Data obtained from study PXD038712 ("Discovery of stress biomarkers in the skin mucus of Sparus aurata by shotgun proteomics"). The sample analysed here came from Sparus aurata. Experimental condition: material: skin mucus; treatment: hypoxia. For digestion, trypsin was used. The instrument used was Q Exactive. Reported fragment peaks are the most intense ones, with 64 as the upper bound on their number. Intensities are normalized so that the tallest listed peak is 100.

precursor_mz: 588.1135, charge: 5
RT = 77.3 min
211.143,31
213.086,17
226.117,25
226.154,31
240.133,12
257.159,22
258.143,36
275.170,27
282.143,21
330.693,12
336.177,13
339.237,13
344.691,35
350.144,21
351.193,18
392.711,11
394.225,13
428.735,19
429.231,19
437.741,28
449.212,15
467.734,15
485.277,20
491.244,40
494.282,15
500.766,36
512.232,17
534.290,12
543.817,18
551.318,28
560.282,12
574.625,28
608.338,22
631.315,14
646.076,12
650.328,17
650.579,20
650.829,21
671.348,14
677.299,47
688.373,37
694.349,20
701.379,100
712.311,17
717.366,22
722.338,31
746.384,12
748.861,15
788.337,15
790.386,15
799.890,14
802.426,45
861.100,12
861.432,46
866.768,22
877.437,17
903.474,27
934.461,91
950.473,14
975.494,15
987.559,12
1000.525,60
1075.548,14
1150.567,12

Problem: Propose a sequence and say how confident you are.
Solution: KPLPDHVSIVEPKEETHPTTPISEQK, near certain

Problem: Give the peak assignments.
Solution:
int. PL 211.14
int. PD 213.09
b2 226.15
y2-H2O 257.16
y2-NH3 258.14
y2 275.17
b6-NH3²⁺ 336.18
b3 339.24
b6²⁺ 344.69
int. PDH 350.14
y6²⁺ 351.19
y7-H2O²⁺ 392.71
b7²⁺ 394.23
b8-H2O²⁺ 428.74
b8-NH3²⁺ 429.23
b8²⁺ 437.74
int. PDHV 449.21
b9-H2O²⁺ 485.28
y4 491.24
b9²⁺ 494.28
y9²⁺ 500.77
b5-NH3 534.29
b10²⁺ 543.82
b5 551.32
int. PLPDH 560.28
y15³⁺ 574.63
b11²⁺ 608.34
b6-NH3 671.35
b6 688.37
y6 701.38
y19³⁺ 717.37
int. PKEETH 722.34
y13²⁺ 748.86
y7 802.43
y15²⁺ 861.43
y23³⁺ 866.77
y8 903.47
y17²⁺ 975.49
b9 987.56
y9 1000.53
y19²⁺ 1075.55

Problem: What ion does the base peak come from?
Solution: Ion y6 is the peak at m/z 701.379: the last 6 residues (PISEQK), charge 1+.

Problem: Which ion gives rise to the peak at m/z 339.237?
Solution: It is b3 at m/z 339.237: the first 3 residues (KPL), charge 1+.

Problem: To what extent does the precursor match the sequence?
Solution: Taking 588.1131 as the calculated m/z, the error equals +0.7 ppm.

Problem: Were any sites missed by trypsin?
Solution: Yes, 1; the enzyme did not cut after K13.